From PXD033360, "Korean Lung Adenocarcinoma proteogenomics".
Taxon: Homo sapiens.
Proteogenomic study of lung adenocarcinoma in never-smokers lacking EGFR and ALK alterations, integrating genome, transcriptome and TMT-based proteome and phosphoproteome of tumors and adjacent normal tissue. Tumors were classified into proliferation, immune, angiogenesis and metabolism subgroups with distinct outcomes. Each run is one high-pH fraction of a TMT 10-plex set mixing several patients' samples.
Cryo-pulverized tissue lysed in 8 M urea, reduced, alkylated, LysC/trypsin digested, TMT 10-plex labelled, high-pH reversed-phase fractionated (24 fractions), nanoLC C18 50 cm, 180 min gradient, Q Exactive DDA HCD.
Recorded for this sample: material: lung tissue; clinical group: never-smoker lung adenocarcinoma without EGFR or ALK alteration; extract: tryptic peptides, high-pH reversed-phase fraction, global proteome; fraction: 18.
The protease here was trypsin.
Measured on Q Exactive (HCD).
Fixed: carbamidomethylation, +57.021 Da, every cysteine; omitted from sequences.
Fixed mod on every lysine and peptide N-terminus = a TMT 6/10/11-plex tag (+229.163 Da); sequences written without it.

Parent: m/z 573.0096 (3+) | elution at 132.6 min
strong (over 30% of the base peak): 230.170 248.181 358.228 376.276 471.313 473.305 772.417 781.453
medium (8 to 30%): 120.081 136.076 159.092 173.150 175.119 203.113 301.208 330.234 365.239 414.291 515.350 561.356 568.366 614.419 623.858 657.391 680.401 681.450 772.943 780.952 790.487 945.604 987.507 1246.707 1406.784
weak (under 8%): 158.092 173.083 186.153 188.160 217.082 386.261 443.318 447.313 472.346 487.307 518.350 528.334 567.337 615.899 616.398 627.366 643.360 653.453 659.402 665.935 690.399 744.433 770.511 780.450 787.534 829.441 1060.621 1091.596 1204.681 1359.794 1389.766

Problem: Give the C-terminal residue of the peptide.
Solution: R, that is, arginine.

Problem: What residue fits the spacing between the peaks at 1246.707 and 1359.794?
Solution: A difference of 113.087 is observed; it matches leucine or isoleucine (L/I), residue mass 113.084.

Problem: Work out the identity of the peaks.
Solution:
ion	m/z
y1-NH3	158.092
immonium W	159.092
y1	175.119
tag ion	230.170
a1	330.234
b1	358.228
a2	443.318
b2	471.313
y7++	473.305
y2-NH3	515.350
p-NH3+++	567.337
y3-NH3	614.419
y9++	623.858
b3	657.391
y10++	680.401
y5-NH3	770.511
b4	772.417
y5	787.534
b5	829.441
y7	945.604
b7	987.507
y8	1060.621
y9	1246.707
y10	1359.794

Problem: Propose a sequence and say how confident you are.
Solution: QLWDGTGVVKR
Assignment confidence: 99%
Next best: none found

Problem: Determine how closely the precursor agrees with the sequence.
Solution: The deviation from the calculated m/z of 573.0102 is -1.1 ppm.